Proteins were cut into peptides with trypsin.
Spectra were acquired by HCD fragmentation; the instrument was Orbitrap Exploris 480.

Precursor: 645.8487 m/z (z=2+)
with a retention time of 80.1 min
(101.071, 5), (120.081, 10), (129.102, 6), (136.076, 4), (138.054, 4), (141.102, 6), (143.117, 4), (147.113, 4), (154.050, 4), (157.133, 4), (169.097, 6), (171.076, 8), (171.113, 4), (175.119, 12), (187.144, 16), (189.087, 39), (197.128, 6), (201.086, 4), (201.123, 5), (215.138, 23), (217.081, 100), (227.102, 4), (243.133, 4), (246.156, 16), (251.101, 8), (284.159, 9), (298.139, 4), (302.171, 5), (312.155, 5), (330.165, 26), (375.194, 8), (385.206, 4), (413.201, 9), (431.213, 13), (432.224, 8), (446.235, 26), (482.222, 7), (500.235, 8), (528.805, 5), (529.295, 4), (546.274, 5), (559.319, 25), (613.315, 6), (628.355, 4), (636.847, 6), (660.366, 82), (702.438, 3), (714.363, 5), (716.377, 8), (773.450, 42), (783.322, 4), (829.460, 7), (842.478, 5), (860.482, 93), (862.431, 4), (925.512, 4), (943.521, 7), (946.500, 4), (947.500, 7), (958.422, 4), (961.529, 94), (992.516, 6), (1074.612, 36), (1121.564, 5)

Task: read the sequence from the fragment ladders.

A neutral mass of 1289.683 Da follows from the precursor at m/z 645.8487 with charge 2+.

From the C-terminus, the y series, with water plus one proton (19.018) as its origin:
y1 175.119: +156.101 = R
y2 246.156: +71.037 = A
y3 375.194: +129.038 = E
y4 446.235: +71.041 = A
y5 559.319: +113.084 = L/I
y6 660.366: +101.047 = T
y7 773.450: +113.084 = L/I
y8 860.482: +87.032 = S
y9 961.529: +101.047 = T
y10 1074.612: +113.083 = L/I
Gap between the last y ion and the whole peptide (MH+): 216.08 = a gap, perhaps D + T, or E + S

b fragments, read from the N-terminus, starting with one proton (1.007):
b2 217.081: +216.074 = a gap, perhaps D + T, or E + S
b3 330.165: +113.084 = L/I
b4 431.213: +101.048 = T

These steps get as far as [216.074 Da]LTSLTLAEAR, leaving the gaps open. Each L may be isoleucine.

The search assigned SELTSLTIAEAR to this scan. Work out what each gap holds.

Gap 216.074 -> SE (216.075)
The whole peptide comes to 1289.683 Da, against 1289.683 measured.

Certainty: 0.99
Annotated peaks: 175.119: y1, 187.144: int LT-CO, 189.087: a2, 197.128: int LT-H2O, 201.086: int AE, 201.123: int SL, 215.138: int LT, 217.081: b2, 243.133: int EL, 246.156: y2, 302.171: a3, 312.155: b3-H2O, 330.165: b3, 375.194: y3, 385.206: int IAEA, 413.201: b4-H2O, 431.213: b4, 446.235: y4, 500.235: b5-H2O, 528.805: y10-H2O^2, 529.295: y10-NH3^2, 559.319: y5, 613.315: b6-H2O, 636.847: precursor-H2O^2, 660.366: y6, 714.363: b7-H2O, 773.450: y7, 842.478: y8-H2O, 860.482: y8, 943.521: y9-H2O, 961.529: y9, 1074.612: y10